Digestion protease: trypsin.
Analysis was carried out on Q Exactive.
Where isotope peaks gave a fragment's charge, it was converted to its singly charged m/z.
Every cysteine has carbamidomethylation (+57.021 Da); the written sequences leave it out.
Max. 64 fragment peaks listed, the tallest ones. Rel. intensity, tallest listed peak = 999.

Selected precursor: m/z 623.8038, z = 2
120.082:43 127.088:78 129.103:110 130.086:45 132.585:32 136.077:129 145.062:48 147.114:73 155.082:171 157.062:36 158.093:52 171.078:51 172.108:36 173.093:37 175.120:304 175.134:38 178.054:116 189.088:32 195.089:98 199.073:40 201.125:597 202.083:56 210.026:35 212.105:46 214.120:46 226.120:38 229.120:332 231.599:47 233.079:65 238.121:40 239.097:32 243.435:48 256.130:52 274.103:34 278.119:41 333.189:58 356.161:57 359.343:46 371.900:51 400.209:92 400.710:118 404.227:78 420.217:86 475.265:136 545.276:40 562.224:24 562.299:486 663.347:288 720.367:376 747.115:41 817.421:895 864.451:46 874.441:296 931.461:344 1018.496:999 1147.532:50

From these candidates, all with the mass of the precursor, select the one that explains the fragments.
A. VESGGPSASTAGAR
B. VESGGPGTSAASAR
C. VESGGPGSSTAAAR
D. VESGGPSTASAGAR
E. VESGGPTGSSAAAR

Candidate B.

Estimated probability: 0.99
Explained peaks: 127.088 = int. GP-28 | 145.062 = int. SG | 155.082 = int. GP | 158.093 = y1-17 | 171.078 = int. TS-18 | 175.120 = y1 | 189.088 = int. TS | 201.125 = a2 | 202.083 = int. SGG | 212.105 = int. GGP | 229.120 = b2 | 238.121 = int. PGT-18 | 256.130 = int. PGT | 274.103 = int. ESG | 333.189 = y3 | 400.209 = y9-18^2 | 404.227 = y4 | 475.265 = y5 | 545.276 = y6-17 | 562.299 = y6 | 663.347 = y7 | 720.367 = y8 | 817.421 = y9 | 874.441 = y10 | 931.461 = y11 | 1018.496 = y12 | 1147.532 = y13